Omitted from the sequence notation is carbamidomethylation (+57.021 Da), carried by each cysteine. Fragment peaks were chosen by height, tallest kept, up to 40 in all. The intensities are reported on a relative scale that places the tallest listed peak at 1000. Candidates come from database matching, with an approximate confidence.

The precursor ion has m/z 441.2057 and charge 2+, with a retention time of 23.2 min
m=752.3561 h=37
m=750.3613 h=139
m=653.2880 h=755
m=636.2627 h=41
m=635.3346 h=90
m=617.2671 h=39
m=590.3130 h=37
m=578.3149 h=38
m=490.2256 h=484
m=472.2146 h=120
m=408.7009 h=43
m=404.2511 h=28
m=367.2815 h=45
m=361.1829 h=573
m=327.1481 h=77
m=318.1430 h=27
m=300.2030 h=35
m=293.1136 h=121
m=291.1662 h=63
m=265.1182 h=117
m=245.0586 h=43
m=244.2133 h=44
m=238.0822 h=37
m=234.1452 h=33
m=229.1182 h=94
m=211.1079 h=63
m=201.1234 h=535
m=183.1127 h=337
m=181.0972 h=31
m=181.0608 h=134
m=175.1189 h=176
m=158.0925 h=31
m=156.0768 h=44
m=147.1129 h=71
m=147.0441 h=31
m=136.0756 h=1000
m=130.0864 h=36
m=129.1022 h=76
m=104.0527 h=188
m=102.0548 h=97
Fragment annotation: 102.0548 [a1], 136.0756 [imm Y], 158.0925 [y1-NH3], 175.1189 [y1], 201.1234 [a2], 211.1079 [b2-H2O], 229.1182 [b2], 265.1182 [YE-CO internal], 293.1136 [YE internal], 318.1430 [y5-H2O++], 327.1481 [y5++], 361.1829 [y3], 472.2146 [y4-H2O], 490.2256 [y4], 636.2627 [y5-NH3], 653.2880 [y5], 752.3561 [y6]
Assignment: EVYEGER
Probability correct: 99%
Calculated monoisotopic mass: 880.3927 Da | Precursor mass error: +4.7 ppm | Explained intensity: 72%

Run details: The sample was prepared from Entamoeba histolytica HM-1:IMSS. Sample details: strain: HM-1:IMSS; material: trophozoites; genotype: empty vector (pEhEx-HA mock); treatment: DSP crosslinking; medium: BIS medium; extract: anti-HA co-immunoprecipitation eluate. The sample was digested using trypsin. Tandem mass spectra were obtained on Orbitrap Fusion Lumos.